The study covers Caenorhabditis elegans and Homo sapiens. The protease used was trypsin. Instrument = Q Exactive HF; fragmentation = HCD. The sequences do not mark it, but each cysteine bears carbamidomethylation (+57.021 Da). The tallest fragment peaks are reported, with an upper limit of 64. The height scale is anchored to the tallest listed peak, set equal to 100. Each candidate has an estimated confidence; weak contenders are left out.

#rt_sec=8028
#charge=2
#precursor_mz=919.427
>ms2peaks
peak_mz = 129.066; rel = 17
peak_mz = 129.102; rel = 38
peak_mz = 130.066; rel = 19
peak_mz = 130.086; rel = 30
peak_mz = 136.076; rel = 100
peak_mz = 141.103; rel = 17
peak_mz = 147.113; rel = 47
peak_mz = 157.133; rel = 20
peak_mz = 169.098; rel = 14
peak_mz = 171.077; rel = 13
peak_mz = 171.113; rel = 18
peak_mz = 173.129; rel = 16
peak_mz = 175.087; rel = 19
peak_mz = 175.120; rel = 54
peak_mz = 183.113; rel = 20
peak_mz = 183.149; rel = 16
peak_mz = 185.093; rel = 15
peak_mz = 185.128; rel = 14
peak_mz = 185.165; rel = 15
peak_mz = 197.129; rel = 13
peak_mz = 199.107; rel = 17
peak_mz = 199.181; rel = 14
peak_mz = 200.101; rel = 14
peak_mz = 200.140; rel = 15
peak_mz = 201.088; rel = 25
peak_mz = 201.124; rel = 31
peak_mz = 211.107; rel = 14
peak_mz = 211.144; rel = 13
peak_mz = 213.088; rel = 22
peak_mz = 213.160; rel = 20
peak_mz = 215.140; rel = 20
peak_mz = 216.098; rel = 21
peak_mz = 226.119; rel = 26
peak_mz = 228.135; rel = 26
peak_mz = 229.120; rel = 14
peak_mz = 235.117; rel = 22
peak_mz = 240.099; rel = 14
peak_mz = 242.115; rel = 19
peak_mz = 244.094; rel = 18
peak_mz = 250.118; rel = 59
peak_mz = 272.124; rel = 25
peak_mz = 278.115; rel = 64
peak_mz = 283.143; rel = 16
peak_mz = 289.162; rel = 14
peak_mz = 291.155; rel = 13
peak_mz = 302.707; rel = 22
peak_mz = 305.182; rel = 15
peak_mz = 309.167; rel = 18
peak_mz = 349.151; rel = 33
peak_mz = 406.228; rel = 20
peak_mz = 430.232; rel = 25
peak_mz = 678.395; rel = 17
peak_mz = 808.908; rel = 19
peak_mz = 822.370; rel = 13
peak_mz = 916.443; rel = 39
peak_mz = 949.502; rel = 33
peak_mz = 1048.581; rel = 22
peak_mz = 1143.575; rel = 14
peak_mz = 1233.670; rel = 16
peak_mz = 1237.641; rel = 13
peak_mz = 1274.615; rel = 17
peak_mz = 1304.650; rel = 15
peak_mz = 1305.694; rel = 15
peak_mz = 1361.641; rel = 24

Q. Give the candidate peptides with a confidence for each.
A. NYAQSMNISFFETSAK, firm

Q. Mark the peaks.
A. Imm-Y (136.076); b2 (278.115); a2 (250.118); y1 (147.113); y8 (916.443); y1-H2O (129.102); b3 (349.151); y2-NH3 (201.124); y1-NH3 (130.086); y12 (1361.641); y4 (406.228); y11 (1274.615); y2-H2O (200.140); y3 (305.182); y10 (1143.575)

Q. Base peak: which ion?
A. mz=136.076; ion=Imm-Y; description=the immonium ion of tyrosine

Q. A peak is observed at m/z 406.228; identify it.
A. m/z: 406.228 | Ion: y4 | Description: the last 4 residues (TSAK), charge 1+

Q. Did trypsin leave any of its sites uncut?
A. Zero missed sites.